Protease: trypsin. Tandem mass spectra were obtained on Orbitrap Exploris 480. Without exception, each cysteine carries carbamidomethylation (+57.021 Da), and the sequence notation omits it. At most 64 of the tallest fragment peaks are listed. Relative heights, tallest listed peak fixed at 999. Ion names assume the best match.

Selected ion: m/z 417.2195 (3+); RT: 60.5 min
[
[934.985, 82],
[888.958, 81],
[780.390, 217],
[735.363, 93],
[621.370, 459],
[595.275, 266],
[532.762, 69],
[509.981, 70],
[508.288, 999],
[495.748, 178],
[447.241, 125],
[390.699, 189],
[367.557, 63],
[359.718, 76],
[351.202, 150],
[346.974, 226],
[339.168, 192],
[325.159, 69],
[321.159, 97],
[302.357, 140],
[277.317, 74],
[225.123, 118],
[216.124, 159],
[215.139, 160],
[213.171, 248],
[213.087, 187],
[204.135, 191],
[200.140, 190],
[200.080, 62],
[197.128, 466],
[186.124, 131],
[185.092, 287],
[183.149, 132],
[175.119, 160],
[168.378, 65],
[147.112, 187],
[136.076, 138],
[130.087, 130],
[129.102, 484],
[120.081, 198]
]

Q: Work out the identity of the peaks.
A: {"120.08": "imm. F", "129.10": "y1-H2O", "130.09": "y1-NH3", "147.11": "y1", "186.12": "y2-H2O", "204.14": "y2", "215.14": "a2", "225.12": "b2-H2O", "339.17": "b3-H2O", "351.20": "y3", "390.70": "y7++", "447.24": "y8++", "495.75": "y9-NH3++", "595.28": "y5", "780.39": "y7"}

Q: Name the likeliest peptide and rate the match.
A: ELNLGKDEFGK (99%)

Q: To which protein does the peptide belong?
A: Dipeptidyl aminopeptidase B (DAP2, P18962), residues 557 to 567.

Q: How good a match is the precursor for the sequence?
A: Taking 417.2189 as the calculated m/z, the error equals +1.3 ppm.